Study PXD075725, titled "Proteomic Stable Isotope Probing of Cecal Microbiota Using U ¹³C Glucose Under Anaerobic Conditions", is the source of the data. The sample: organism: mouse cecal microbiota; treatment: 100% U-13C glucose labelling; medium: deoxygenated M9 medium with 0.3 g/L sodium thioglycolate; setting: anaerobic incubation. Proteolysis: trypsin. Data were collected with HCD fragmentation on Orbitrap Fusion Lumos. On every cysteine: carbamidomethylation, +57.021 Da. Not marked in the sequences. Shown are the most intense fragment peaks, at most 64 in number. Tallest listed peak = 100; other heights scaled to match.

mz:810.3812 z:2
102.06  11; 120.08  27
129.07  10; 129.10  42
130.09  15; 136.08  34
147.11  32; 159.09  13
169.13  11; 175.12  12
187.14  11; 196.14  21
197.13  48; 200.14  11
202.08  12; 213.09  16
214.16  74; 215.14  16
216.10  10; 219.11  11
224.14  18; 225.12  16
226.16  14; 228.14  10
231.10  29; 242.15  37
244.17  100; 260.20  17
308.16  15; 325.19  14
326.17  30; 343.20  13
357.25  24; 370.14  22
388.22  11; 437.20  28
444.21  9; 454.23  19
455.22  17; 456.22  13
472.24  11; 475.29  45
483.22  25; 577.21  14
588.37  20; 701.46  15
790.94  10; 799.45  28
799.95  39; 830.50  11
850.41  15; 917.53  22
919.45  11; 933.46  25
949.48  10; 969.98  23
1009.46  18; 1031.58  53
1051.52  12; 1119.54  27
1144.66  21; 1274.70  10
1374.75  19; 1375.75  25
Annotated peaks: 147.11 = y1 +K, 244.17 = y2 +P, 357.25 = y3 +I, 933.46 = y8, 1119.54 = y9 +W, 129.10 = y1-H2O, 130.09 = y1-NH3, 226.16 = y2-H2O, 370.14 = b4-H2O, 483.22 = b5-H2O, 102.06 = a1, 159.09 = Imm-W
Plausible peptides: {"EGSNLWCDAMVIPK": "90%"}
PTMs: only the fixed ones
Elemental formula: C70H110N18O22S2
Calculated mass: 1618.7483 Da
Explained intensity: 25%
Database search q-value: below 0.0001
Observed mass: 1618.748 Da
Order taken from the database: E1-L5, C7-V11